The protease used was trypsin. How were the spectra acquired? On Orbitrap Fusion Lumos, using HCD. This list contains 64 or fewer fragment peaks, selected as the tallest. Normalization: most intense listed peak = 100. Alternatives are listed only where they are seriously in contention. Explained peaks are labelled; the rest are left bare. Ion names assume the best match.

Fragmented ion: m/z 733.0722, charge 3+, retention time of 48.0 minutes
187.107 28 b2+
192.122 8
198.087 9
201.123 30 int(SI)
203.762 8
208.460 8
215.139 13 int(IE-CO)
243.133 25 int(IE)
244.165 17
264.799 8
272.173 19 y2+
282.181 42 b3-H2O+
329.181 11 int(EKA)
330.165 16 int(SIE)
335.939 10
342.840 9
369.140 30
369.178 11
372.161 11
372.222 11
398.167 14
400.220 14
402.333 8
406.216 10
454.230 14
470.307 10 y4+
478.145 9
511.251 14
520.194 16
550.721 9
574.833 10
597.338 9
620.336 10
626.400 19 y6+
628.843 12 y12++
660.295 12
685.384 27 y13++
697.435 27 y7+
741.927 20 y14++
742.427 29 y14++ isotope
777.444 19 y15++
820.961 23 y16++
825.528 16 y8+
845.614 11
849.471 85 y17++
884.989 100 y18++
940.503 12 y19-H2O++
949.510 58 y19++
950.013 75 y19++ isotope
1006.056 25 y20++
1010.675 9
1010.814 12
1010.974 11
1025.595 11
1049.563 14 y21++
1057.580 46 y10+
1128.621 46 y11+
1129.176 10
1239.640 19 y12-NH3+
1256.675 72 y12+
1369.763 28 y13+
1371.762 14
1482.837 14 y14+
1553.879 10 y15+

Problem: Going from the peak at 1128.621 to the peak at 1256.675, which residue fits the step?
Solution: The difference is 128.054, which corresponds to glutamine (Q), residue mass 128.059.

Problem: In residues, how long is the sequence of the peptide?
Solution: Length: 22 residues.

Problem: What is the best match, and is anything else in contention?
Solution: VSIEAGSALIQACEKAGVVVPR (prob. 99%)